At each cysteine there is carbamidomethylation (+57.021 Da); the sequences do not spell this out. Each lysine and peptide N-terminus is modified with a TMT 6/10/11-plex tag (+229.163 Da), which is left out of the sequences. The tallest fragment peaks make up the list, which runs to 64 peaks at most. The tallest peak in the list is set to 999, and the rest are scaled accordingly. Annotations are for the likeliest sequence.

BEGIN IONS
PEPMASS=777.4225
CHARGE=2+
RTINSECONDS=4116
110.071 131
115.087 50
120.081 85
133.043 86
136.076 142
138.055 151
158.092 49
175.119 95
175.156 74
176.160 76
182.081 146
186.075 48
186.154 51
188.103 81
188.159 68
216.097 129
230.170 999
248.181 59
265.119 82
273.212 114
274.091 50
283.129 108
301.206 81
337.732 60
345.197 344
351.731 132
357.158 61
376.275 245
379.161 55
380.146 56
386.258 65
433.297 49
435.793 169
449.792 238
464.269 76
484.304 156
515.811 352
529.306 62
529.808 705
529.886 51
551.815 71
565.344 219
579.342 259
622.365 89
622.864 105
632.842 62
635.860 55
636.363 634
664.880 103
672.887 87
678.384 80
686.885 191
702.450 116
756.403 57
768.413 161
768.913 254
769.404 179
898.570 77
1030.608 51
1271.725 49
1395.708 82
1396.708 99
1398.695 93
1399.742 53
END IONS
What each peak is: 182.081 = y1; 283.129 = y2; 345.197 = b1; 702.450 = b2; 898.570 = b4; 449.792 = b4^2+; 529.808 = b5^2+; 579.342 = b6^2+; 1271.725 = b7; 636.363 = b7^2+; 686.885 = b8^2+; 265.119 = y2-H2O; 379.161 = y3-H2O; 380.146 = y3-NH3; 768.413 = p-H2O^2+; 768.913 = p-NH3^2+; 188.103 = internal NT-CO; 216.097 = internal NT; 357.158 = internal PVC; 133.043 = C(cam) immonium; 136.076 = Y immonium; 230.170 = tag ion
Possible sequences:
1. DKPVCVNTY [very strong, 99%]
Elemental formula: C63[13C]8H114N14[15N]2O20S
Protein: Cartilage acidic protein 1 (CRTAC1, A0A8C0Z756)
Protein positions: 598-606

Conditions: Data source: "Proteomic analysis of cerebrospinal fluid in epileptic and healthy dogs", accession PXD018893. Sample: Canis lupus familiaris. Sample conditions: material: cerebrospinal fluid. The protein sample was treated with trypsin for digestion. Measured on Q Exactive Plus.